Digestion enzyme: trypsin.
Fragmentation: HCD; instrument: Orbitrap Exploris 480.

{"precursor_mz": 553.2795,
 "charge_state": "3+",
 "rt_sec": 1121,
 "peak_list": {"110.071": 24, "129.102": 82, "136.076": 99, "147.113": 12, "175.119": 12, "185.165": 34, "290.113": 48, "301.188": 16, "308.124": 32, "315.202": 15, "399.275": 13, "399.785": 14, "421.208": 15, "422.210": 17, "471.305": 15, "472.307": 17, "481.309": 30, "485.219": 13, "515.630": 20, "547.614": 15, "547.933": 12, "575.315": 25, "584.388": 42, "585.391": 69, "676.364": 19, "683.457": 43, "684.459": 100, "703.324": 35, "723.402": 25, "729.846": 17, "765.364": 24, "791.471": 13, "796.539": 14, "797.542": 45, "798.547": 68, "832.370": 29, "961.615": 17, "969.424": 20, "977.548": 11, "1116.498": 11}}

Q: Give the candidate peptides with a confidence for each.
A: KATLQFHEGWNGNR - very strong

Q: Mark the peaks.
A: H immonium at 110.071, y1 at 175.119, b3 at 301.188, y8(2+) at 485.219, y6 at 703.324, y12(2+) at 729.846, y13(2+) at 765.364, y7 at 832.370, y8 at 969.424, y9 at 1116.498
Another precursor seems to contribute: GSYLVIRPAK (2+, m/z 552.33): y1 at 147.113, b3 at 308.124, y3 at 315.202, b4 at 421.208, y4 at 471.305, y5 at 584.388, y6 at 683.457, y7 at 796.539